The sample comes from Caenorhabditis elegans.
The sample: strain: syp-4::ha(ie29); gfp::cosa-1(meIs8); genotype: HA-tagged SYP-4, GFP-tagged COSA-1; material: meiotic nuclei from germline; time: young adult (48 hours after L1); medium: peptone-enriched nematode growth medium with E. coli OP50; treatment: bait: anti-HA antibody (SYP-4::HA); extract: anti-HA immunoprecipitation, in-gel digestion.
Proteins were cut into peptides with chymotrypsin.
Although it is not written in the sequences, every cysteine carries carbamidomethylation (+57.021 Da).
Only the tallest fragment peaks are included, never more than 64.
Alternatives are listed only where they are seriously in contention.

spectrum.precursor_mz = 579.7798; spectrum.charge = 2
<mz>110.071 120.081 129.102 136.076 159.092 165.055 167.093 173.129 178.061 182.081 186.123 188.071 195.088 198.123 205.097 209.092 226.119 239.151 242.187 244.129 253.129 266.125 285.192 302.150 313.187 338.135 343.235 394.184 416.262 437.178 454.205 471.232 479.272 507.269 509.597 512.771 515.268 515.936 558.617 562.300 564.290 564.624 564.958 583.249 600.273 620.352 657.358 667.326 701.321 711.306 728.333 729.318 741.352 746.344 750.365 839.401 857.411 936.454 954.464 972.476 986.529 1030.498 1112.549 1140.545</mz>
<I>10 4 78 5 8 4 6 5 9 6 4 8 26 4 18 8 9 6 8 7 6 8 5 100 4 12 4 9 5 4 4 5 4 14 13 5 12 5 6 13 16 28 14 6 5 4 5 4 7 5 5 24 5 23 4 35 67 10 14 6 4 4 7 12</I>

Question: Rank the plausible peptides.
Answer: QGEREEKPW
Assignment confidence: confident, 99%

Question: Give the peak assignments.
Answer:
205.097 → y1
302.150 → y2
1030.498 → y8
471.232 → b4
600.273 → b5
729.318 → b6
857.411 → b7
954.464 → b8
454.205 → b4-NH3
583.249 → b5-NH3
711.306 → b6-H2O
839.401 → b7-H2O
936.454 → b8-H2O
701.321 → a6
159.092 → imm W